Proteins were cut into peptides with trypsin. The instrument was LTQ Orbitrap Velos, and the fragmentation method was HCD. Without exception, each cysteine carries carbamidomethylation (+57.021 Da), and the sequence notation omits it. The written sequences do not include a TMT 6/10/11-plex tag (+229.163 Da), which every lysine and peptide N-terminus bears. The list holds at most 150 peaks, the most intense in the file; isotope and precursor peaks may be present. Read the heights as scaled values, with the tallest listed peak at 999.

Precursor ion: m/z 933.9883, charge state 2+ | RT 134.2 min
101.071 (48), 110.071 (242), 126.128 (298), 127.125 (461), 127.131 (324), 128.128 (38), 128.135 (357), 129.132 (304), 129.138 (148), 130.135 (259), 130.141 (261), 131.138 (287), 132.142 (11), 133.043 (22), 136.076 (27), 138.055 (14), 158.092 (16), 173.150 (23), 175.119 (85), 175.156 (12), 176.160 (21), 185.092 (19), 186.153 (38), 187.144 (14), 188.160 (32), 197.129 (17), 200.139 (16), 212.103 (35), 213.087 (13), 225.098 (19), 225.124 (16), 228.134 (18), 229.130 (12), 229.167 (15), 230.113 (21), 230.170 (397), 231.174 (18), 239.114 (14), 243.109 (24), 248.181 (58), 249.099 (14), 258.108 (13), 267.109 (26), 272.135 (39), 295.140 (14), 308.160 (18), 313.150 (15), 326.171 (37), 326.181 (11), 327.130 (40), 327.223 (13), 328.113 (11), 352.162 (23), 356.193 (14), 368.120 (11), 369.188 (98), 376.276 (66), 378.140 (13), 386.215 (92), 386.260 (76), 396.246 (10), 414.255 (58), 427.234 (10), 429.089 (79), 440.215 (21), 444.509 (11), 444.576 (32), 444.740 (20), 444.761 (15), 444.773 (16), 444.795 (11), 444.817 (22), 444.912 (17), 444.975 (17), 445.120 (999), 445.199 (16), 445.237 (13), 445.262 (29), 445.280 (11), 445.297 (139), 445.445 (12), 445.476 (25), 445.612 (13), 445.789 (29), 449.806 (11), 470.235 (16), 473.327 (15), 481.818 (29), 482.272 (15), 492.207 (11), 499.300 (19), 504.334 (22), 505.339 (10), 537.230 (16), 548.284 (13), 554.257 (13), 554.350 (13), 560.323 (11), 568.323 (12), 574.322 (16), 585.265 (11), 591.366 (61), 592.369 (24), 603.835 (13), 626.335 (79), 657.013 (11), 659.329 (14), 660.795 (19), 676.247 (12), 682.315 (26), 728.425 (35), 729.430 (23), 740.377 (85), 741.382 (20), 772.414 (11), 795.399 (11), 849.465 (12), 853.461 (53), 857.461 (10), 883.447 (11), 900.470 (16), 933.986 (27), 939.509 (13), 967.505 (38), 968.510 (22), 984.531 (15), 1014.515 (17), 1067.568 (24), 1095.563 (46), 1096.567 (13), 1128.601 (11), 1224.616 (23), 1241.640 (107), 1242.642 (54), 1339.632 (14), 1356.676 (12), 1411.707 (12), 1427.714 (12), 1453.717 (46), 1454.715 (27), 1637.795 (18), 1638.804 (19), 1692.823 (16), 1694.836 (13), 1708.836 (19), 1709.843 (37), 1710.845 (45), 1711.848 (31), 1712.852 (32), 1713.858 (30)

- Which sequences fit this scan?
  PSPDNLNQICLPNR
Confidence: 0.99
Next best: none

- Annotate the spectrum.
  [(101.07, "Q immonium"), (126.13, "tag reporter"), (127.13, "tag reporter"), (127.13, "tag reporter"), (128.13, "tag reporter"), (128.14, "tag reporter"), (129.13, "tag reporter"), (129.14, "tag reporter"), (130.14, "tag reporter"), (130.14, "tag reporter"), (131.14, "tag reporter"), (132.14, "tag reporter isotope"), (133.04, "C(cam) immonium"), (158.09, "y1-NH3+"), (175.12, "y1+"), (230.17, "whole tag"), (231.17, "whole tag isotope"), (272.14, "y2-NH3+"), (327.13, "internal-PDN"), (327.22, "b1+"), (356.19, "internal-LNQ"), (369.19, "y3-NH3+"), (386.22, "y3+"), (386.26, "a2+"), (396.25, "b2-H2O+"), (414.26, "b2+"), (440.22, "internal-PDNL"), (470.24, "internal-NLNQ"), (482.27, "y4-NH3+"), (499.30, "y4+"), (554.26, "internal-PDNLN"), (626.34, "b4+"), (659.33, "y5+"), (682.32, "internal-PDNLNQ"), (740.38, "b5+"), (741.38, "b5+ isotope"), (772.41, "y6+"), (853.46, "b6+"), (883.45, "y7-NH3+"), (900.47, "y7+"), (933.99, "parent++"), (939.51, "a7+"), (967.51, "b7+"), (968.51, "b7+ isotope"), (1014.52, "y8+"), (1067.57, "a8+"), (1095.56, "b8+"), (1096.57, "b8+ isotope"), (1224.62, "y10-NH3+"), (1241.64, "y10+"), (1242.64, "y10+ isotope"), (1339.63, "y11-NH3+"), (1356.68, "y11+"), (1453.72, "y12+"), (1454.72, "y12+ isotope")]

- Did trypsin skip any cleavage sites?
  Zero missed sites.